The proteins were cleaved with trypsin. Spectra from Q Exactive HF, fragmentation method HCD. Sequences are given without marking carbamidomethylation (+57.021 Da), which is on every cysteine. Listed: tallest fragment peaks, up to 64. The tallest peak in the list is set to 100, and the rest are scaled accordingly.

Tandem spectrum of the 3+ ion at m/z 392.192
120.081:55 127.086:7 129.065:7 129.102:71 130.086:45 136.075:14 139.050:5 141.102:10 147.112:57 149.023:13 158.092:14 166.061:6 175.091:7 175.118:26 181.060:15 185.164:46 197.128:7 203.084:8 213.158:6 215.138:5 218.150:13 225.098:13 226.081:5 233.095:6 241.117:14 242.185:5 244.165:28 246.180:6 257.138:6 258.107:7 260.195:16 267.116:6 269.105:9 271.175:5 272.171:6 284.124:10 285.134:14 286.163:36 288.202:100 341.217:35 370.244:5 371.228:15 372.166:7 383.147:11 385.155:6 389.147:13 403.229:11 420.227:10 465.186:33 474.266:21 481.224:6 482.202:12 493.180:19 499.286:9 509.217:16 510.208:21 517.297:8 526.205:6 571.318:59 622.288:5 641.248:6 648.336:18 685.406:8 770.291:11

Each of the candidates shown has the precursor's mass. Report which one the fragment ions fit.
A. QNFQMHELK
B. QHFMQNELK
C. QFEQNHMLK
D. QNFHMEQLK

D fits best. Matched b and y ion counts: 2 for A, 2 for B, 2 for C and 4 for D.

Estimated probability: 99%
Fragment annotation: 129.102 = y1-H2O, 147.112 = y1, 120.081 = immonium F, 130.086 = y1-NH3, 510.208 = b4-NH3, 648.336 = y5, 509.217 = b4-H2O, 260.195 = y2, 371.228 = y3-NH3, 389.147 = int. MEQ, 225.098 = b2-H2O, 770.291 = b6-NH3, 499.286 = y4-H2O, 517.297 = y4, 372.166 = b3-H2O, 526.205 = int. HMEQ, 385.155 = b6-H2O²⁺, 641.248 = b5-NH3, 242.185 = y2-H2O, 370.244 = y3-H2O, 226.081 = b2-NH3